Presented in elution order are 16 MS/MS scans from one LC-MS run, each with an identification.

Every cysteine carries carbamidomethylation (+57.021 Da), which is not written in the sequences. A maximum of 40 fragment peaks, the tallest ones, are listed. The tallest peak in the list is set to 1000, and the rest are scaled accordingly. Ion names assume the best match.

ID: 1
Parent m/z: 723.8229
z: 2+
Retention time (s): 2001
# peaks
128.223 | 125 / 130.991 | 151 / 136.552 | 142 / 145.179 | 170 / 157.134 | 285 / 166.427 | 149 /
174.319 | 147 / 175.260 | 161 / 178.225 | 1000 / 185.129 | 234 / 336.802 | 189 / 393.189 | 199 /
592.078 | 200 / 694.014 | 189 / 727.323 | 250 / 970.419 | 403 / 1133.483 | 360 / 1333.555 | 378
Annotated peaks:
- y6, 727.323
- y8, 970.419
- y9, 1133.483
- y11, 1333.555
- b2, 185.129
- a2, 157.134
Match: IAEYNESNESYK
Match confidence: 0.90
Source protein: LCCL domain-containing protein (PBANKA_1300700, A0A509API0)
Protein's organism: Plasmodium berghei

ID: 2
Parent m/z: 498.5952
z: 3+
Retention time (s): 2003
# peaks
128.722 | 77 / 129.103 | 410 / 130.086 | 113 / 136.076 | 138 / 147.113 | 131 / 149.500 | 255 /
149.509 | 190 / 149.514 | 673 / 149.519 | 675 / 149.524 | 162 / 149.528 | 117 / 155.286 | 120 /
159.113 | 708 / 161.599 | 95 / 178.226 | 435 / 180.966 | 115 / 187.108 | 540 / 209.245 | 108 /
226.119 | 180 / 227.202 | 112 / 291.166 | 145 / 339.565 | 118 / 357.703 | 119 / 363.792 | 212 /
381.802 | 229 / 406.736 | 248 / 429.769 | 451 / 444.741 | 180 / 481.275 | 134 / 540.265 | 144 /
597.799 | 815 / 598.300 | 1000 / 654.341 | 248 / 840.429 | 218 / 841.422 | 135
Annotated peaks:
- y1, 147.113
- y3, 291.166
- y8, 840.429
- y11(2+), 597.799
- b2, 187.108
- b6, 654.341
- y1-H2O, 129.103
- y1-NH3, 130.086
- y10-H2O(2+), 540.265
- a2, 159.113
- y11(2+) M+1, 598.300
Match: SVIPQEGHNIQSGK
Match confidence: 0.90
Source protein: Uncharacterized protein (PBANKA_0413000, A0A509AFM5)
Protein's organism: Plasmodium berghei

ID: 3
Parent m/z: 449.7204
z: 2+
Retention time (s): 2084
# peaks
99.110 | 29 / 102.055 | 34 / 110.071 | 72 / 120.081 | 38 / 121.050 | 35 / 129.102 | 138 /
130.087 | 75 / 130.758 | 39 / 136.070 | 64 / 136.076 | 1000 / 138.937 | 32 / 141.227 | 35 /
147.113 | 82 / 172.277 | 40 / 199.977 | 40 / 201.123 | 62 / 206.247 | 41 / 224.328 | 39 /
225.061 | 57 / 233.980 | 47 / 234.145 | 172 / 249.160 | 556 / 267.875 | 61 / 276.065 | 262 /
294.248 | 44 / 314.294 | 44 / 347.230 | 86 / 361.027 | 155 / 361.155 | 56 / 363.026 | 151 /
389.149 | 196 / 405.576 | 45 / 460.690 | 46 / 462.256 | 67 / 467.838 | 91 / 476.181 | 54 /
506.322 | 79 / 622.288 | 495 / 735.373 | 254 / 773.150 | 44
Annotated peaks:
- y1, 147.113
- y2, 234.145
- y3, 347.230
- y4, 462.256
- y5, 622.288
- y6, 735.373
- y1-H2O, 129.102
- y1-NH3, 130.087
- a2, 249.160
- IS internal, 201.123
- CD internal, 276.065
- ICD internal, 389.149
- CDIS internal, 476.181
- imm Y, 136.076
Match: YICDISK
Match confidence: 0.99
Source protein: Dynein heavy chain, putative (PBANKA_0507300, A0A509AIQ6)
Protein's organism: Plasmodium berghei

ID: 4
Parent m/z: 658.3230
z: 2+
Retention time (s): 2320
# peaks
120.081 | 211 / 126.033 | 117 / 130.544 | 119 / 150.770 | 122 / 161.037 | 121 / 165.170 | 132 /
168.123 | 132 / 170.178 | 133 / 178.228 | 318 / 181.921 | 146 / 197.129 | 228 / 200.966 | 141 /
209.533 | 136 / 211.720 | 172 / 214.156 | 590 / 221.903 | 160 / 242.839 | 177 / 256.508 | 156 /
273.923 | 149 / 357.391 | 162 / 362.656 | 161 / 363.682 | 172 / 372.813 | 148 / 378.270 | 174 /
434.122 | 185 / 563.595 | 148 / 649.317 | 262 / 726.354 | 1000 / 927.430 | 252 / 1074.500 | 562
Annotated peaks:
- y6, 726.354
- y6(2+), 363.682
- y8, 927.430
- y9, 1074.500
- a2, 214.156
- parent-H2O(2+), 649.317
- imm F, 120.081
Match: QIFNSPPENNR
Match confidence: 0.90
Source protein: Eukaryotic translation initiation factor 3 subunit C (PBANKA_0604800, A0A509AGV6)
Protein's organism: Plasmodium berghei

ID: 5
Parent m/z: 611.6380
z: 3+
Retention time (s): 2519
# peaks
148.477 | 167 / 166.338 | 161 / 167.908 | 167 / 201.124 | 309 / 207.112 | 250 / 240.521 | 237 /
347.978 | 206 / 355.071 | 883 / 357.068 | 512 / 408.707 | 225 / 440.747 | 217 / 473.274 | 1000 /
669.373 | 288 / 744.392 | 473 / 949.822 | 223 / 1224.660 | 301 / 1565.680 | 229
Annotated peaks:
- y5, 473.274
- y8, 744.392
- b6, 669.373
- b7(2+), 408.707
- y2-NH3, 201.124
Match: LRGDINM[+15.9949]CIVGDPGTAK
Match confidence: 0.90
Source protein: DNA replication licensing factor MCM6 (PBANKA_1131600, A0A509AKY6)
Protein's organism: Plasmodium berghei

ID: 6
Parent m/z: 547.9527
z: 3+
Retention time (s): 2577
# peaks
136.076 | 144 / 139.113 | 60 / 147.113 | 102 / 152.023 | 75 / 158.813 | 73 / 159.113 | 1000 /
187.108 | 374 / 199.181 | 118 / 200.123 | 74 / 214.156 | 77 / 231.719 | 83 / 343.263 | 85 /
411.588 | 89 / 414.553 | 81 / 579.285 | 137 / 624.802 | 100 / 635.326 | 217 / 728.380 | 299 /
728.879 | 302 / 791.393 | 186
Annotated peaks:
- y1, 147.113
- y7, 791.393
- y11(2+), 635.326
- y13(2+), 728.380
- b2, 187.108
- a2, 159.113
- y13(2+) M+1, 728.879
Match: SVSVILDHSENVNTK
Match confidence: 0.90
Source protein: Exportin-1, putative (PBANKA_0401500, A0A509AF90)
Protein's organism: Plasmodium berghei

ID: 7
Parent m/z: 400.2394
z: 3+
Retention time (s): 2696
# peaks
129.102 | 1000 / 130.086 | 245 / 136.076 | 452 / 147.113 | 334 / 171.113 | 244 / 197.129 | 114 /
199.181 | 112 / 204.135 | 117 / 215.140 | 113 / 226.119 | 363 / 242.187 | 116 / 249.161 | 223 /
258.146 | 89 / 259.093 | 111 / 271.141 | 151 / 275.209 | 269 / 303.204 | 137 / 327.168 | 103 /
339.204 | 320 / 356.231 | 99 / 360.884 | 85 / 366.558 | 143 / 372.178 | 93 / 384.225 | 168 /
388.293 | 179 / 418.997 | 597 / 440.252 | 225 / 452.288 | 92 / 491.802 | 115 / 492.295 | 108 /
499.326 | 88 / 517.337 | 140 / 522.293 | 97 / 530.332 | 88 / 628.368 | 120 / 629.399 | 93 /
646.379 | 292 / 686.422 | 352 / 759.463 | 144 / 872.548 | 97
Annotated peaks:
- y1, 147.113
- y2, 275.209
- y3, 388.293
- y4, 517.337
- y5, 646.379
- y6, 759.463
- y7, 872.548
- y9(3+), 366.558
- b3, 327.168
- b4, 440.252
- y1-H2O, 129.102
- y1-NH3, 130.086
- y4-H2O, 499.326
- y5-H2O, 628.368
- y8-H2O(2+), 491.802
- y8-NH3(2+), 492.295
- a2, 171.113
- PQL internal, 339.204
- IEE internal, 372.178
- PQLI internal, 452.288
Match: TPQLIEEIKK
Match confidence: 0.99
Source protein: GYF domain-containing protein (PBANKA_0103300, A0A509AA93)
Protein's organism: Plasmodium berghei

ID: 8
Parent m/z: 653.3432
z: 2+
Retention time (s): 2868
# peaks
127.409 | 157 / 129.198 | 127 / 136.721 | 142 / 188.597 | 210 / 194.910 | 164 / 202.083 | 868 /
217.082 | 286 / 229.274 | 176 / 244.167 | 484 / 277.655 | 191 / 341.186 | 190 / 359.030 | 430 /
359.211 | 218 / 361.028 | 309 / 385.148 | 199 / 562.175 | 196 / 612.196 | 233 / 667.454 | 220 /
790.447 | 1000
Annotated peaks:
- y2, 244.167
- y7, 790.447
- b2, 202.083
- y3-NH3, 341.186
- b4-H2O, 385.148
Match: NSSNIGVYINPK
Match confidence: 0.90
Source protein: Transcription factor with AP2 domain(S) (PBANKA_1351300, A0A509ARC2)
Protein's organism: Plasmodium berghei

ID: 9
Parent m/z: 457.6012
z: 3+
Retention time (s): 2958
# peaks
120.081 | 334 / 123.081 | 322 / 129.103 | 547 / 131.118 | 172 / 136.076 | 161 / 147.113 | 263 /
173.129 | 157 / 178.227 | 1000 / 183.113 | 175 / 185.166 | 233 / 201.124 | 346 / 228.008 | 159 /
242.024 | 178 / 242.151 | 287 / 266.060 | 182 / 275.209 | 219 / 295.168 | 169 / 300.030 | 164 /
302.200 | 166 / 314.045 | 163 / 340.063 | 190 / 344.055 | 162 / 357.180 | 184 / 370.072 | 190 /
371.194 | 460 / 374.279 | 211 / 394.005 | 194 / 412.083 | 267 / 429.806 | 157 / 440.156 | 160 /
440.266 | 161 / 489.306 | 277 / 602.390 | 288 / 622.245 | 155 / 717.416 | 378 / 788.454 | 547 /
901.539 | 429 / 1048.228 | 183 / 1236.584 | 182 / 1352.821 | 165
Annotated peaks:
- y1, 147.113
- y2, 275.209
- y3, 374.279
- y4, 489.306
- y5, 602.390
- y6, 717.416
- y7, 788.454
- y8, 901.539
- b2, 242.151
- b3, 371.194
- y1-H2O, 129.103
- QEV internal, 357.180
Match: IQEVIADLDVKK
Match confidence: 0.99
Source protein: Structural maintenance of chromosomes protein (PBANKA_1416900, A0A509AU41)
Protein's organism: Plasmodium berghei

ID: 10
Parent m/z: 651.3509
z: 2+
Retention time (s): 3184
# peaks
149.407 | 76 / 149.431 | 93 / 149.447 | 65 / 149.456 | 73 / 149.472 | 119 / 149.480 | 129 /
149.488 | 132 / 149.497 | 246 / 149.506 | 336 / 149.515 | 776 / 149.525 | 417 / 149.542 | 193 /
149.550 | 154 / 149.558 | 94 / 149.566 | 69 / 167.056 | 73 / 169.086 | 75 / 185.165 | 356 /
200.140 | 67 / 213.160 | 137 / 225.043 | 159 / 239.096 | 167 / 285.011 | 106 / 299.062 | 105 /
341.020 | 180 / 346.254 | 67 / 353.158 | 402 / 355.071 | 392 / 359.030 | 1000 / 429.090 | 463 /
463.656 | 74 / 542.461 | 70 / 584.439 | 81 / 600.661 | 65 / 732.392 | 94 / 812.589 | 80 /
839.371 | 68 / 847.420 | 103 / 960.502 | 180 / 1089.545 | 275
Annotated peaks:
- y6, 732.392
- y7, 847.420
- y8, 960.502
- y9, 1089.545
- b2, 213.160
- a2, 185.165
Match: VIELDLNTQEK
Match confidence: 0.90
Source protein: L-lactate dehydrogenase (PBANKA_1340400, A0A509AR16)
Protein's organism: Plasmodium berghei

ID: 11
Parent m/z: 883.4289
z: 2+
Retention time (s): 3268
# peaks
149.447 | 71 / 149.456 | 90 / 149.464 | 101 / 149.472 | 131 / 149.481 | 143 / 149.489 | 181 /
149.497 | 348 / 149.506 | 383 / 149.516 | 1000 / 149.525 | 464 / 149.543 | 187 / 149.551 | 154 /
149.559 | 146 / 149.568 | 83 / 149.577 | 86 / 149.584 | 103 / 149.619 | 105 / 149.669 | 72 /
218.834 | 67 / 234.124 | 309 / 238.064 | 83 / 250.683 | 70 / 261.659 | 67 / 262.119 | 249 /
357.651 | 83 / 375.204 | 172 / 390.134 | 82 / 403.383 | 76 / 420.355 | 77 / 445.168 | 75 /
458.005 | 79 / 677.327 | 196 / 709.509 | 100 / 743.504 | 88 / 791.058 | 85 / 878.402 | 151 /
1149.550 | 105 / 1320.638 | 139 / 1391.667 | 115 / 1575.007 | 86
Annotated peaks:
- y6, 677.327
- y8, 878.402
- y11, 1149.550
- y14, 1391.667
- b2, 262.119
- b3, 375.204
- a2, 234.124
Match: NFIAGNTGISNPNDFGK
Match confidence: 0.90
Source protein: glutamate synthase (NADH) (PBANKA_1009500, A0A509AMP0)
Protein's organism: Plasmodium berghei

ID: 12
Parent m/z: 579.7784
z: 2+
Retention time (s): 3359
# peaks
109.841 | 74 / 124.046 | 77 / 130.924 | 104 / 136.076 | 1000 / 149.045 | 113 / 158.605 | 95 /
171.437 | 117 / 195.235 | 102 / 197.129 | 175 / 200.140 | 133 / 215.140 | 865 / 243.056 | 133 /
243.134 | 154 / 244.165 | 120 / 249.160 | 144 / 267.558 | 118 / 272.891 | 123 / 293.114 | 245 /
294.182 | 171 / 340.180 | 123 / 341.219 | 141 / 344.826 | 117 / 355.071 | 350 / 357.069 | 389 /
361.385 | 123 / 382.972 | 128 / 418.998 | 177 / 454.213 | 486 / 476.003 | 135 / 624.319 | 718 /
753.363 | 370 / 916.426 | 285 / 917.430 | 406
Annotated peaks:
- y2, 294.182
- y3, 454.213
- y5, 624.319
- y6, 753.363
- y7, 916.426
- b2, 243.134
- a2, 215.140
- YE internal, 293.114
- imm Y, 136.076
Match: ELYEGICFK
Match confidence: 0.99
Source protein: Cation transporting ATPase, putative (PBANKA_0211900, A0A509AGS0)
Protein's organism: Plasmodium berghei

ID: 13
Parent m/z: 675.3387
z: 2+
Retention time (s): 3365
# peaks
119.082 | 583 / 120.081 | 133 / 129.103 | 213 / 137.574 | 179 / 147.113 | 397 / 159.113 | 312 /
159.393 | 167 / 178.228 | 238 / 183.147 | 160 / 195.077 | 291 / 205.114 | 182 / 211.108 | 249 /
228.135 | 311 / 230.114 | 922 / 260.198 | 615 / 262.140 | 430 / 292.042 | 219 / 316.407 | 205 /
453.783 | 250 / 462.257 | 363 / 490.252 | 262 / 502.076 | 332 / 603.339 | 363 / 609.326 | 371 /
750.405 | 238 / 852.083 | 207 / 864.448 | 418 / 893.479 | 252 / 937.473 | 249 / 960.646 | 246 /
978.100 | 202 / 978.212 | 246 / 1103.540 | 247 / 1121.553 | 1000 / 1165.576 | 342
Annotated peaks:
- y1, 147.113
- y2, 262.140
- y4, 462.257
- y5, 609.326
- y8, 893.479
- b2, 228.135
- y1-H2O, 129.103
- b2-NH3, 211.108
- imm F, 120.081
Match: INNDGNIFSLDK
Match confidence: 0.99
Source protein: Uncharacterized protein (PBANKA_0310500, A0A509ADE5)
Protein's organism: Plasmodium berghei

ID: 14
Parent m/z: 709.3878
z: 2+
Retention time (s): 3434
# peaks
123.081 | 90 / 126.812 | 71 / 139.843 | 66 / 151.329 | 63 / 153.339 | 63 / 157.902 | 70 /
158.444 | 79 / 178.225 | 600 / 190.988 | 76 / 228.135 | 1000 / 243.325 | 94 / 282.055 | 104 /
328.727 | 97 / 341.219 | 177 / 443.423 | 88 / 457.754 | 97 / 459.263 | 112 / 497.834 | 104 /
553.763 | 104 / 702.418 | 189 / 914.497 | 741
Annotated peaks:
- y7, 702.418
- y9, 914.497
- y9(2+), 457.754
- b2, 228.135
- b3, 341.219
Match: LNIYPDGGINTIK
Match confidence: 0.90
Source protein: Allantoicase domain-containing protein (PBANKA_0213200, A0A509ACR6)
Protein's organism: Plasmodium berghei

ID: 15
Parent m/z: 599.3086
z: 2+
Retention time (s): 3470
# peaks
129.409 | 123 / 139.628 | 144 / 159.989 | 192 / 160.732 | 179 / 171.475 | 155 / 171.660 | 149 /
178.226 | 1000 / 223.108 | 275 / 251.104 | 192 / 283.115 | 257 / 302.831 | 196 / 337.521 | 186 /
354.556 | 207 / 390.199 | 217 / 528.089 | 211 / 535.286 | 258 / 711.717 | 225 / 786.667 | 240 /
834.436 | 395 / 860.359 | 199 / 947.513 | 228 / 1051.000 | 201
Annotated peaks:
- y5, 535.286
- y8, 834.436
- y9, 947.513
- b2, 251.104
- a2, 223.108
Match: SYLDALSSSVR
Match confidence: 0.90
Source protein: HECT-type E3 ubiquitin transferase (PBANKA_0704500, A0A509AID3)
Protein's organism: Plasmodium berghei

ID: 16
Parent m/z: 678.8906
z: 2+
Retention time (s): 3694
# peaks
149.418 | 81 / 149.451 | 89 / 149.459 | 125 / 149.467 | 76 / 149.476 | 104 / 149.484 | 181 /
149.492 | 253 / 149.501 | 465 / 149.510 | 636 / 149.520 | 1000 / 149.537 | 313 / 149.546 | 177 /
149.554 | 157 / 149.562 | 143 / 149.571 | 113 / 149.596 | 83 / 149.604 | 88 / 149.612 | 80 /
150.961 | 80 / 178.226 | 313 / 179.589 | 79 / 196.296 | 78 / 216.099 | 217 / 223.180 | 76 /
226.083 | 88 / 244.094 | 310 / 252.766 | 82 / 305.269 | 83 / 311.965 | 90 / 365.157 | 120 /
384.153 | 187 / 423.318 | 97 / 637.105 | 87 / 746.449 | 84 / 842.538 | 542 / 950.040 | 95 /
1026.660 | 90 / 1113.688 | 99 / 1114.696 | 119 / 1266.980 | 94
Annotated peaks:
- y8, 842.538
- y10, 1026.660
- y11, 1113.688
- b2, 244.094
- b2-H2O, 226.083
- b4-H2O, 384.153
- a2, 216.099
- y11 M+1, 1114.696
Match: NESALPVVVSTLK
Match confidence: 0.90
Source protein: TOG domain-containing protein (PBANKA_1337500, A0A509AS96)
Protein's organism: Plasmodium berghei

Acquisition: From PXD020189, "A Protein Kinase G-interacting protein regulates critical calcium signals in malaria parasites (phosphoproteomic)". Sample: Plasmodium berghei ANKA. The study examines how the cGMP-dependent protein kinase PKG controls calcium signals in malaria parasites through its partner protein ICM1. Phosphoproteomic analysis in Plasmodium berghei gametocytes maps a densely phosphorylated ICM1 region whose phosphorylation depends on PKG activity. Experimental condition: strain: ANKA. Proteins were proteolysed with trypsin. Spectrometer: Orbitrap Fusion Lumos.